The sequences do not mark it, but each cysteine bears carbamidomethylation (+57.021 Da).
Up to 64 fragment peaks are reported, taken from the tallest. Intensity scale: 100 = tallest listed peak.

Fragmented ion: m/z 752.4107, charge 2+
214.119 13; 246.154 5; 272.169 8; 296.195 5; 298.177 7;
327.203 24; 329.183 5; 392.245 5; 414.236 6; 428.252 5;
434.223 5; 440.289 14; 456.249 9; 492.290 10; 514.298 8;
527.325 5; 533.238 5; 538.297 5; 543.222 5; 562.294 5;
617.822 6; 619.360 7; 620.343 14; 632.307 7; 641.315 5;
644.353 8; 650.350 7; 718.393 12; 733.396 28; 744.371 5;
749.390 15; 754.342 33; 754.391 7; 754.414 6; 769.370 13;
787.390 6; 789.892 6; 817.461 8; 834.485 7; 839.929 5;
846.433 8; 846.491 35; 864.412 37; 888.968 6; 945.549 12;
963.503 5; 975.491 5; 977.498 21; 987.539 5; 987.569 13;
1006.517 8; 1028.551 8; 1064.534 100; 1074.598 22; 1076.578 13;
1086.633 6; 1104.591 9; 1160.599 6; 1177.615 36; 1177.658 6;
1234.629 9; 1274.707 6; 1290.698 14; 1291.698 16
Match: VNILSLDEQTLMK
Certainty: secure
Alternative assignments: nothing close
Precursor error: +3.6 ppm
Bond coverage: 8 of 12
Precursor neutral mass: 1502.807 Da
Peak annotations: b2 (214.12) | b3 (327.20) | int(NILS) (428.25) | b4 (440.29) | y4 (492.29) | b5 (527.33) | y5 (620.34) | y6 (749.39) | y7 (864.41) | y8 (977.50) | y9 (1064.53) | y10-17 (1160.60) | y10 (1177.62) | y11 (1290.70) | y11+i (1291.70)

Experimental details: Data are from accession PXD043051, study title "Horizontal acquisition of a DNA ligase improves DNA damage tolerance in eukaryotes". Sample organism: Adineta vaga. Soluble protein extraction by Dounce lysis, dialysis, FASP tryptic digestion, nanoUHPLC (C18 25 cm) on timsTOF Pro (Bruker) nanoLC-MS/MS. The digest was prepared with trypsin. The peptides were measured on timsTOF Pro.